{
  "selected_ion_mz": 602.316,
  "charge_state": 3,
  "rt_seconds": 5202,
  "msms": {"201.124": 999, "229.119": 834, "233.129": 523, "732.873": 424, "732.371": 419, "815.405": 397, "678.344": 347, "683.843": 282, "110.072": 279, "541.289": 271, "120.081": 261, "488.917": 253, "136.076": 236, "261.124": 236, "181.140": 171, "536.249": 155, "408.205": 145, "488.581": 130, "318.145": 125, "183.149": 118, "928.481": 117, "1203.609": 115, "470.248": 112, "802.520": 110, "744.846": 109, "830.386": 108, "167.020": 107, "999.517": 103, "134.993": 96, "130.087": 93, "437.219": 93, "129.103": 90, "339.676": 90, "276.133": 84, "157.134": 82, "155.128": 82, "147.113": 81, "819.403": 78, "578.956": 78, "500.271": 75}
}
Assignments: {"y1": 181.140, "y4": 470.248, "y5": 541.289, "y6": 678.344, "y6^2": 339.676, "y7": 815.405, "y7^2": 408.205, "y8": 928.481, "y9": 999.517, "y9^2": 500.271, "y11": 1203.609, "y12^2": 683.843, "y13^2": 732.371, "y13^3": 488.581, "b2": 229.119, "a2": 201.124, "internal PY-CO": 233.129, "internal PY": 261.124, "internal GFA": 276.133, "internal PYG": 318.145, "internal PYGFA": 536.249, "imm H": 110.072, "imm F": 120.081, "imm Y": 136.076, "y13^2 isotope": 732.873}
Proposed peptides: {"DLLPYGFAIHHAGMTR(+6.02)": "secure"}
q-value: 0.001
Residues the ladder does not order: D1-L2, G6-F7, G13-T15

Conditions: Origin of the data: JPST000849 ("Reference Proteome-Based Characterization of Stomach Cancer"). The sample comes from Homo sapiens. Sample details: strain: SNU-1; material: cells; health: stomach cancer; fraction: fraction 7. Digestion: trypsin. The spectra come from Q Exactive, and fragmentation was by HCD.